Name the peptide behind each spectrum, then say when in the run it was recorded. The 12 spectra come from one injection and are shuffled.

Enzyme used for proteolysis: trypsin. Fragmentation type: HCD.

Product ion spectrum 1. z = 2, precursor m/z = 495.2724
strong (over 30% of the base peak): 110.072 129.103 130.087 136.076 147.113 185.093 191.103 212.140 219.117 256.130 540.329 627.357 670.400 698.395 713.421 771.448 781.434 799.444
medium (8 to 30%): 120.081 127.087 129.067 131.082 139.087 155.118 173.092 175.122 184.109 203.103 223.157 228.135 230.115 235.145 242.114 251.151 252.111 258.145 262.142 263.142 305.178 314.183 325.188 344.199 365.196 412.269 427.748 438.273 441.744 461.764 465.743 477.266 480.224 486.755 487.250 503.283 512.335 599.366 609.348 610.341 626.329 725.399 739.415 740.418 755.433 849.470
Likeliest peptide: RLAAQSATTA
Confidence in the match: confident
Ions assigned:
* 173.092 = y2-H2O
* 191.103 = y2
* 305.178 = b6-H2O^2+
* 314.183 = b6^2+
* 412.269 = b4
* 441.744 = b9-H2O^2+
* 486.755 = p-NH3^2+
* 512.335 = a5
* 540.329 = b5
* 599.366 = a6
* 609.348 = b6-H2O
* 627.357 = b6
* 670.400 = a7
* 698.395 = b7
* 771.448 = a8
* 781.434 = b8-H2O
* 799.444 = b8
Recorded at 11.6 min

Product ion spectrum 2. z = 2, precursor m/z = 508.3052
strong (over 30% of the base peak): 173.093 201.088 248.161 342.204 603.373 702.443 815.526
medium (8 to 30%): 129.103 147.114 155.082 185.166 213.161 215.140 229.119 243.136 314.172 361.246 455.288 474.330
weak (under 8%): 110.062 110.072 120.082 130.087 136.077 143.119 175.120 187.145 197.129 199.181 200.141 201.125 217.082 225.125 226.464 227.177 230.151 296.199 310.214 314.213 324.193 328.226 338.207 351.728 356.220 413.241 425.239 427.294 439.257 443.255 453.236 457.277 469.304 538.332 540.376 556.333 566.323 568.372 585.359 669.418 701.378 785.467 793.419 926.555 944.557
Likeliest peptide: AEIVELITK
Confidence in the match: confident
Ions assigned:
* 129.103 = y1-H2O
* 130.087 = y1-NH3
* 147.114 = y1
* 173.093 = a2
* 185.166 = internal IV-CO
* 187.145 = internal IT-CO
* 197.129 = internal IT-H2O
* 199.181 = internal LI-CO
* 201.088 = b2
* 201.125 = internal VE-CO
* 213.161 = internal IV
* 215.140 = internal IT
* 225.125 = internal EI-H2O
* 227.177 = internal LI
* 229.119 = internal VE
* 230.151 = y2-H2O
* 243.136 = internal EI
* 248.161 = y2
* 310.214 = internal LIT-H2O
* 314.172 = b3
* 324.193 = internal EIV-H2O
* 328.226 = internal LIT
* 338.207 = internal ELI-H2O
* 342.204 = internal EIV
* 351.728 = y6^2+
* 356.220 = internal ELI
* 361.246 = y3
* 413.241 = b4
* 455.288 = internal IVEL
* 474.330 = y4
* 585.359 = y5-H2O
* 603.373 = y5
* 702.443 = y6
* 815.526 = y7
* 926.555 = y8-H2O
Recorded at 44.5 min

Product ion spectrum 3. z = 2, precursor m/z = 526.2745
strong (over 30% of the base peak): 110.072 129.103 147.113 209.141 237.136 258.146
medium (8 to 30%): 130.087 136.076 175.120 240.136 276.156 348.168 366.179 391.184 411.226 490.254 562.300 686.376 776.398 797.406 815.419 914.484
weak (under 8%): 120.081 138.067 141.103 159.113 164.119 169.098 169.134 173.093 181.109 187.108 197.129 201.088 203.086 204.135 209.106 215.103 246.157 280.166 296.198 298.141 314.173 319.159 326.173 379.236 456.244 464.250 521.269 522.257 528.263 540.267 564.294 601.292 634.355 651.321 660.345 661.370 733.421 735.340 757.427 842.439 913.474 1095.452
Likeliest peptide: HVEPAIEEK
Confidence in the match: confident
Ions assigned:
* 110.072 = imm. H
* 129.103 = y1-H2O
* 130.087 = y1-NH3
* 141.103 = internal PA-CO
* 147.113 = y1
* 169.098 = internal PA
* 209.141 = a2
* 237.136 = b2
* 258.146 = y2-H2O
* 276.156 = y2
* 298.141 = internal EPA
* 314.173 = internal AIE
* 326.173 = internal VEP
* 348.168 = b3-H2O
* 366.179 = b3
* 411.226 = internal EPAI
* 540.267 = internal PAIEE
* 686.376 = y6
* 776.398 = b7
* 797.406 = y7-H2O
* 815.419 = y7
* 914.484 = y8
Recorded at 12.8 min

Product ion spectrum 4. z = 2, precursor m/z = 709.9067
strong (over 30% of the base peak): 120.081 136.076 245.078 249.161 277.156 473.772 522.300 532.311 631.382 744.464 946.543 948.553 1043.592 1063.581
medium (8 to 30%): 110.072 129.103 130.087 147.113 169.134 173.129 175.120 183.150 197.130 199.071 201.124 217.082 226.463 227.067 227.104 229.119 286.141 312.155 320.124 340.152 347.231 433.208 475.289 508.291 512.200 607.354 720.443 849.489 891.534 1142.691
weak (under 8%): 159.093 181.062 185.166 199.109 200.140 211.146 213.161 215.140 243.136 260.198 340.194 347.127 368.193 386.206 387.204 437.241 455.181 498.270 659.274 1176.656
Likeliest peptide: LYVPPELVAVYR
Confidence in the match: confident
Ions assigned:
* 136.076 = imm. Y
* 175.120 = y1
* 249.161 = a2
* 277.156 = b2
* 437.241 = internal PPEL
* 473.772 = y8^2+
* 508.291 = y4
* 522.300 = y9^2+
* 607.354 = y5
* 720.443 = y6
* 849.489 = y7
* 946.543 = y8
* 1043.592 = y9
Recorded at 61.7 min

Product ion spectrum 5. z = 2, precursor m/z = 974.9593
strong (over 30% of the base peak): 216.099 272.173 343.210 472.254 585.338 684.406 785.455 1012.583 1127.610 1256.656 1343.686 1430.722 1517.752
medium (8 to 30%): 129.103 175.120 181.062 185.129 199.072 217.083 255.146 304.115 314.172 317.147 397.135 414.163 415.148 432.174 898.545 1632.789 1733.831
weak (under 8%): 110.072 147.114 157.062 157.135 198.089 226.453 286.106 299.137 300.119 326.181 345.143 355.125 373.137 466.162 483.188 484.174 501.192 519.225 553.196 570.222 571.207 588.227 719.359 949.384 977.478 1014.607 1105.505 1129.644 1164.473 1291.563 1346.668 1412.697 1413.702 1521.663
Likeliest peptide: SQTDSSSEDNITVIEAPR
Confidence in the match: confident
Ions assigned:
* 175.120 = y1
* 198.089 = b2-H2O
* 199.072 = b2-NH3
* 216.099 = b2
* 217.083 = internal TD
* 255.146 = y2-NH3
* 272.173 = y2
* 286.106 = internal TDS-H2O
* 299.137 = b3-H2O
* 300.119 = b3-NH3
* 304.115 = internal TDS
* 314.172 = internal IEA
* 317.147 = b3
* 326.181 = y3-NH3
* 343.210 = y3
* 345.143 = internal QTD
* 414.163 = b4-H2O
* 415.148 = b4-NH3
* 432.174 = b4
* 472.254 = y4
* 501.192 = b5-H2O
* 585.338 = y5
* 588.227 = b6-H2O
* 684.406 = y6
* 785.455 = y7
* 898.545 = y8
* 1012.583 = y9
* 1127.610 = y10
* 1164.473 = b11
* 1256.656 = y11
* 1343.686 = y12
* 1412.697 = y13-H2O
* 1413.702 = y13-NH3
* 1430.722 = y13
* 1517.752 = y14
* 1632.789 = y15
* 1733.831 = y16
Recorded at 39.5 min

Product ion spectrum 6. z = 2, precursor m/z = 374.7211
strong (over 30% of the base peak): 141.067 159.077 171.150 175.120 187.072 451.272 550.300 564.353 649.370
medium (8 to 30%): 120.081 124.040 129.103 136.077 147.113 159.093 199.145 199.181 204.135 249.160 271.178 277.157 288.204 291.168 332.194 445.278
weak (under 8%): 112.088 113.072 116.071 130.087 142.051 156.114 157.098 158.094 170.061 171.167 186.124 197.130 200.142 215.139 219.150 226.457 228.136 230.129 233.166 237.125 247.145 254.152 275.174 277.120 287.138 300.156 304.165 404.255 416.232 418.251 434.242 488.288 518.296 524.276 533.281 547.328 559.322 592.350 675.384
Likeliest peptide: VGFIGAGK
Confidence in the match: confident
Ions assigned:
* 120.081 = imm. F
* 129.103 = a2
* 130.087 = y1-NH3
* 147.113 = y1
* 157.098 = b2
* 186.124 = y2-H2O
* 204.135 = y2
* 275.174 = y3
* 304.165 = b3
* 332.194 = y4
* 445.278 = y5
* 592.350 = y6
* 649.370 = y7
Recorded at 23.3 min

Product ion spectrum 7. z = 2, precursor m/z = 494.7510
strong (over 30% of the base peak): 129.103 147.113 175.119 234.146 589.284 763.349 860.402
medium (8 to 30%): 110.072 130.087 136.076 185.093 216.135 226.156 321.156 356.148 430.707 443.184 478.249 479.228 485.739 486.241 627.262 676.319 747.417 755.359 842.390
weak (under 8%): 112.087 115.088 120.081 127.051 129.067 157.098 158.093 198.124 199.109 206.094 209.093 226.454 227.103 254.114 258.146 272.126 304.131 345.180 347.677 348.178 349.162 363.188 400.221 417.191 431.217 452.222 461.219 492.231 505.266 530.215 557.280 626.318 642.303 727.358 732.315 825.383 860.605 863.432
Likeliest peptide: KPSSPEESK
Confidence in the match: confident
Ions assigned:
* 129.103 = y1-H2O
* 130.087 = y1-NH3
* 147.113 = y1
* 157.098 = internal PS-CO
* 185.093 = internal PS
* 199.109 = internal PE-CO
* 209.093 = internal PE-H2O
* 216.135 = y2-H2O
* 226.156 = b2
* 227.103 = internal PE
* 234.146 = y2
* 254.114 = internal PSS-H2O
* 272.126 = internal PSS
* 345.180 = y3-H2O
* 356.148 = internal PEE
* 363.188 = y3
* 400.221 = b4
* 430.707 = y8^2+
* 486.241 = p-NH3^2+
* 492.231 = y4
* 589.284 = y5
* 626.318 = b6
* 627.262 = internal PSSPEE
* 676.319 = y6
* 755.359 = b7
* 763.349 = y7
* 842.390 = b8
* 860.402 = y8
Recorded at 6.6 min

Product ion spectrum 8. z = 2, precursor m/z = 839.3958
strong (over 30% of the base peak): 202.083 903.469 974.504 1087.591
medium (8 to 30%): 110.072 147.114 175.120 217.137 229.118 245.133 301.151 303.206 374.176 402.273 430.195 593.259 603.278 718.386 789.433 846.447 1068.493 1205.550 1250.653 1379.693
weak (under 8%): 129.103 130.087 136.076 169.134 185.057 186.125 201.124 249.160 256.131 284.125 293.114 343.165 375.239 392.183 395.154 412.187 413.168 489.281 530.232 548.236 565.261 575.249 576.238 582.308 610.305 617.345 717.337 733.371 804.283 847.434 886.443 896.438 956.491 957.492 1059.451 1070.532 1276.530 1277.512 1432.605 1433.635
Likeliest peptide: LMEVHGDYSEDVGVK
Confidence in the match: confident
Ions assigned:
* 110.072 = imm. H
* 129.103 = y1-H2O
* 130.087 = y1-NH3
* 136.076 = imm. Y
* 147.114 = y1
* 217.137 = a2
* 245.133 = b2
* 303.206 = y3
* 374.176 = b3
* 402.273 = y4
* 582.308 = a5
* 603.278 = y11^2+
* 610.305 = b5
* 717.337 = y13^2+
* 733.371 = y7
* 896.438 = y8
* 1068.493 = y10
* 1205.550 = y11
* 1276.530 = b11
* 1432.605 = b13
Recorded at 31.7 min

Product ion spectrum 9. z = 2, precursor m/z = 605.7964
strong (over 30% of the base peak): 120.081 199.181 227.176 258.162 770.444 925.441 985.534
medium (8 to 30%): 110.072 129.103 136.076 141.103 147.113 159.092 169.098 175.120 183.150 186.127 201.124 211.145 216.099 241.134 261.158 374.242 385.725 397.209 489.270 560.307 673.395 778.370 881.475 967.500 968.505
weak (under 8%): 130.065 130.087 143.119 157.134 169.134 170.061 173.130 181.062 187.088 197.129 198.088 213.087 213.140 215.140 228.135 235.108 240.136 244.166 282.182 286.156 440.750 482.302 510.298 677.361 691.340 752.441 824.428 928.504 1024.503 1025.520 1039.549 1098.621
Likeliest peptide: WVFSSSNLDR
Confidence in the match: confident
Ions assigned:
* 120.081 = imm. F
* 159.092 = imm. W
* 175.120 = y1
* 258.162 = a2
* 286.156 = b2
* 691.340 = y6
* 778.370 = y7
* 925.441 = y8
* 1024.503 = y9
Apparently also in the isolation window: ILSQPLADIGGK, charge 2, m/z 606.35; its peaks: y1 147.113, b2 227.176, y3 261.158, y4 374.242, y5 489.270, y6 560.307, y8 770.444, y10 985.534, y11 1098.621
Recorded at 41.6 min

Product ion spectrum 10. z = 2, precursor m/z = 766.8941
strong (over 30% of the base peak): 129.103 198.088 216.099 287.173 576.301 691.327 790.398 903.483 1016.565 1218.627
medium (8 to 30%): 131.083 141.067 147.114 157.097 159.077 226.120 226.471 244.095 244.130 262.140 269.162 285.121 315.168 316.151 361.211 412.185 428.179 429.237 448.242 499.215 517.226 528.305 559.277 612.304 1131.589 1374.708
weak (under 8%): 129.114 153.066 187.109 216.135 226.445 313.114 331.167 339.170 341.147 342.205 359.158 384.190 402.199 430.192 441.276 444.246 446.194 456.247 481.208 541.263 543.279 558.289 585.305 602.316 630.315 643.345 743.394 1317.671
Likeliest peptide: ASGVSDILVDQSVDK
Confidence in the match: confident
Ions assigned:
* 129.103 = y1-H2O
* 131.083 = a2
* 141.067 = b2-H2O
* 147.114 = y1
* 157.097 = internal GV
* 159.077 = b2
* 187.109 = internal VS
* 198.088 = b3-H2O
* 216.099 = b3
* 244.095 = internal DQ
* 244.130 = y2-H2O
* 262.140 = y2
* 287.173 = a4
* 315.168 = b4
* 316.151 = internal SDI
* 342.205 = internal DIL
* 359.158 = internal GVSD
* 361.211 = y3
* 384.190 = b5-H2O
* 402.199 = b5
* 429.237 = internal SDIL
* 430.192 = internal VDQS
* 448.242 = y4
* 456.247 = internal LVDQ
* 499.215 = b6-H2O
* 517.226 = b6
* 558.289 = y5-H2O
* 559.277 = y5-NH3
* 576.301 = y5
* 602.316 = a7
* 612.304 = b7-H2O
* 630.315 = b7
* 691.327 = y6
* 743.394 = b8
* 790.398 = y7
* 903.483 = y8
* 1016.565 = y9
* 1131.589 = y10
* 1218.627 = y11
* 1374.708 = y13
Recorded at 43.7 min

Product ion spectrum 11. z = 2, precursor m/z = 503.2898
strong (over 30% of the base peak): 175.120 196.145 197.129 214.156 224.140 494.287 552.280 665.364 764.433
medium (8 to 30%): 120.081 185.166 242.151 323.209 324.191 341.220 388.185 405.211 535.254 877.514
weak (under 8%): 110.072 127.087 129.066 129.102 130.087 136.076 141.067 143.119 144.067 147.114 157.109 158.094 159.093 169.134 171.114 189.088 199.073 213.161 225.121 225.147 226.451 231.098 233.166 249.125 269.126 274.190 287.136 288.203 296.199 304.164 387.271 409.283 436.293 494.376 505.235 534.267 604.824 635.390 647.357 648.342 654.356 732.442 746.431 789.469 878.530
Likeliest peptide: QLVLFTER
Confidence in the match: confident
Ions assigned:
* 120.081 = imm. F
* 157.109 = y1-H2O
* 158.094 = y1-NH3
* 175.120 = y1
* 185.166 = internal LV-CO
* 213.161 = internal LV
* 214.156 = a2
* 224.140 = b2-H2O
* 231.098 = internal TE
* 242.151 = b2
* 249.125 = internal FT
* 287.136 = y2-NH3
* 304.164 = y2
* 323.209 = b3-H2O
* 324.191 = b3-NH3
* 341.220 = b3
* 388.185 = y3-NH3
* 405.211 = y3
* 436.293 = b4-H2O
* 494.287 = p-H2O^2+
* 534.267 = y4-H2O
* 535.254 = y4-NH3
* 552.280 = y4
* 647.357 = y5-H2O
* 648.342 = y5-NH3
* 665.364 = y5
* 764.433 = y6
* 877.514 = y7
Apparently also in the isolation window: DTGPTFVIR, charge 2, m/z 503.27; its peaks: y2 288.203, y3 387.271, y5 635.390, y6 732.442, y7 789.469
Recorded at 41.9 min

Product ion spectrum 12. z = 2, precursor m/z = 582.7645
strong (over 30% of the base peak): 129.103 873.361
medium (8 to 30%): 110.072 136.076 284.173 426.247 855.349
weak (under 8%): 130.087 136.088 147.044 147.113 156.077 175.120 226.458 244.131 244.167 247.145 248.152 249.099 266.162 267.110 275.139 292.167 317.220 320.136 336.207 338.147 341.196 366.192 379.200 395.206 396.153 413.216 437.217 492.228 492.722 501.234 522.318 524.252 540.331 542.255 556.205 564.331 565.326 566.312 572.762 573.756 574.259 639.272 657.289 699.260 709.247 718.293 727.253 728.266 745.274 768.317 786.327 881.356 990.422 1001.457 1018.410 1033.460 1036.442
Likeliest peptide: YKSEDEEHK
Confidence in the match: confident
Ions assigned:
* 110.072 = imm. H
* 129.103 = y1-H2O
* 130.087 = y1-NH3
* 136.076 = imm. Y
* 147.113 = y1
* 249.099 = internal EH-H2O
* 266.162 = y2-H2O
* 267.110 = internal EH
* 275.139 = b2-NH3
* 284.173 = y2
* 292.167 = b2
* 379.200 = b3
* 395.206 = y3-H2O
* 396.153 = internal EEH
* 413.216 = y3
* 492.228 = y8-H2O^2+
* 492.722 = y8-NH3^2+
* 501.234 = y8^2+
* 524.252 = y4-H2O
* 542.255 = y4
* 573.756 = p-H2O^2+
* 574.259 = p-H2O^2+ isotope
* 639.272 = y5-H2O
* 657.289 = y5
* 768.317 = y6-H2O
* 786.327 = y6
* 855.349 = y7-H2O
* 873.361 = y7
* 881.356 = b7
* 990.422 = a8
* 1001.457 = y8
* 1018.410 = b8
Recorded at 2.1 min